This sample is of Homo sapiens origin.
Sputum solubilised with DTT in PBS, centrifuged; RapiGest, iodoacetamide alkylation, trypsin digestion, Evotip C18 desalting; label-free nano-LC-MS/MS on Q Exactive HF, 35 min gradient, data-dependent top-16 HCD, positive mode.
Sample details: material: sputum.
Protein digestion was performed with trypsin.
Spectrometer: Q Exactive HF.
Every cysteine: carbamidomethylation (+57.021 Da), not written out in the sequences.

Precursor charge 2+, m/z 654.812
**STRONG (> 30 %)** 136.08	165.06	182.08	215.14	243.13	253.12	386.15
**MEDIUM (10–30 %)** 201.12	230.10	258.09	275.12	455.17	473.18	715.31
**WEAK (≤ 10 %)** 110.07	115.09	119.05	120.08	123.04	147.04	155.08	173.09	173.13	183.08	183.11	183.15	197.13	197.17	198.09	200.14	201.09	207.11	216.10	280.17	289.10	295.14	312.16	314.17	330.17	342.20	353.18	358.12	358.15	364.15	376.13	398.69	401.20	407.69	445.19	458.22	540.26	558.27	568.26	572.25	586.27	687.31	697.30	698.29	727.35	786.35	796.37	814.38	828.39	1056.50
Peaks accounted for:
y1 +Y	182.08
y2 +A	253.12
b2 +LE	243.13
b3 +V	342.20
b6 +PCQ	727.35
b7 +S	814.38
b9 +LE	1056.50
y3-H2O	364.15
b7-H2O	796.37
a2	215.14
EA-CO internal	173.09
SL-CO internal	173.13
EA-H2O internal	183.08
SL-H2O internal	183.11
VP internal	197.13
QS-H2O internal	198.09
EA internal	201.09
SL internal	201.12
QS internal	216.10
PC-CO internal	230.10
PC internal	258.09
CQ internal	289.10
SLE-H2O internal	312.16
LEA internal	314.17
SLE internal	330.17
CQS-H2O internal	358.12
CQS internal	376.13
PCQ internal	386.15
SLEA internal	401.20
QSLE internal	458.22
PCQS internal	473.18
PCQSL internal	586.27
PCQSLE internal	715.31
immonium Y	136.08
Peptide: LEVPCQSLEAY [very strong, 99%]
Mods: only the fixed ones; Matched intensity: 73%; Cleavages seen: 6 of 10; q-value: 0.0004; Protein's organism: Homo sapiens